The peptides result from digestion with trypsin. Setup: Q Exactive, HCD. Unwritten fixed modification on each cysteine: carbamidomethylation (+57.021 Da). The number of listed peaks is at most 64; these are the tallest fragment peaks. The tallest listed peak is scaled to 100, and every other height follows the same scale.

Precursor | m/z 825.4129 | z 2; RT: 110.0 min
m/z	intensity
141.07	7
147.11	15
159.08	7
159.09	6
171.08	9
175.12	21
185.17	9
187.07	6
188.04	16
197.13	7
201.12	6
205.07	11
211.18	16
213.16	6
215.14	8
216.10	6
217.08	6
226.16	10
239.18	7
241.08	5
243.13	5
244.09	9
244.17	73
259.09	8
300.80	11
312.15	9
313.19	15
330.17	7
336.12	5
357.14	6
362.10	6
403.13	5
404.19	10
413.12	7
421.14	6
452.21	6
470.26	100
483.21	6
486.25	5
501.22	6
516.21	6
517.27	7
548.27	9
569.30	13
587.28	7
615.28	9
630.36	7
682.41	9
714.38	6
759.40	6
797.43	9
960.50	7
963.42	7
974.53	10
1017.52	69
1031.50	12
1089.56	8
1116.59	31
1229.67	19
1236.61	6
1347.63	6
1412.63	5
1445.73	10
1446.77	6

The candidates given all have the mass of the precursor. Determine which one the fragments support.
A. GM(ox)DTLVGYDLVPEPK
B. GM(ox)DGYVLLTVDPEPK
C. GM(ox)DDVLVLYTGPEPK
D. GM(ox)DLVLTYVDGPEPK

Choice A, GM(ox)DTLVGYDLVPEPK. Looking at matched b and y ions, we get 12 for A, 5 for B, 5 for C and 5 for D.

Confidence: 0.99
Peaks accounted for:
mz,ion
470.26,y4
244.17,y2
1017.52,y9
1116.59,y10
1229.67,y11
147.11,y1
205.07,b2
226.16,y2-H2O
1445.73,y13
185.17,internal LV-CO
797.43,y7
615.28,b6-H2O
682.41,y6
215.14,internal TL
960.50,y8
197.13,internal VP
141.07,b2-CH4SO
516.21,b5-H2O
357.14,b4-CH4SO
213.16,internal LV
421.14,b4
217.08,internal DT
714.38,y13-H2O^2
336.12,internal GYD
403.13,b4-H2O
Further peaks fit a co-eluting peptide: IAQLEEELEEEQGNTELINDR, 3+, precursor 824.73. Ions: y1 175.12, b3 313.19, y3 404.19, y4 517.27, y5 630.36, y6 759.40, y9 1031.50